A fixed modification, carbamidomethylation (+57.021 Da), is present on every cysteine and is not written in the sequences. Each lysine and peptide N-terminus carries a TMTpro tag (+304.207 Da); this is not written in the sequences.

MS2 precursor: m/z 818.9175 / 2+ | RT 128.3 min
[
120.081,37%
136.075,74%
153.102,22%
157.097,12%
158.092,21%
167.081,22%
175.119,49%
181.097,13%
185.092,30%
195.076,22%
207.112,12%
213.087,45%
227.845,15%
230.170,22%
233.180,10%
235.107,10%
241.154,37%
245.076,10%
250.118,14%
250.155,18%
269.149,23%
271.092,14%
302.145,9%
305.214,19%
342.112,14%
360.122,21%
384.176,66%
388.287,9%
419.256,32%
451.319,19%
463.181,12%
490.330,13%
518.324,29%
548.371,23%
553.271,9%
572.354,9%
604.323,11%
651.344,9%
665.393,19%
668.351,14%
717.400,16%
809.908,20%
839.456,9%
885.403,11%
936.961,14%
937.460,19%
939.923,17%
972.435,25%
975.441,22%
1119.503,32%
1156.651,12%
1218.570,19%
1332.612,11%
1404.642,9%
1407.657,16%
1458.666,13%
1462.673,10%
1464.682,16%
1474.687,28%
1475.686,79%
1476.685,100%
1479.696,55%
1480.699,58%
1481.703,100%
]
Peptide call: NVFSSSGTSFSGR
Confidence in the match: almost certain
Modifications: only the fixed ones; Molecular formula: C64[13C]7H110N18[15N]2O24; Monoisotopic mass: 1635.8177 Da; Error: +1.7 ppm; Cleavages seen: 7 of 12
Peaks accounted for: F immonium = 120.08 | y1-NH3 = 158.09 | y1 = 175.12 | y3-NH3 = 302.15 | cleaved tag = 305.21 | b1 = 419.26 | a2 = 490.33 | b2 = 518.32 | y5 = 553.27 | b3 = 665.39 | prec-H2O++ = 809.91 | b5 = 839.46 | y9 = 885.40 | y10 = 972.44 | y11 = 1119.50 | y12 = 1218.57

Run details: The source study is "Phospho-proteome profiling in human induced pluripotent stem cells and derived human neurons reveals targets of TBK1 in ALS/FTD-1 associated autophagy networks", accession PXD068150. The material is from Homo sapiens. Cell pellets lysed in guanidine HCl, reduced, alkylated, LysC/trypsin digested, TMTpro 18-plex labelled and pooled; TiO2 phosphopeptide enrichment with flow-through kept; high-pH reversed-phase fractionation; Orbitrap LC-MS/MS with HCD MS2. Experimental condition: method: TMTpro 18-plex, Orbitrap HCD MS2. Proteolytic enzyme: trypsin. How were the ions fragmented? By HCD.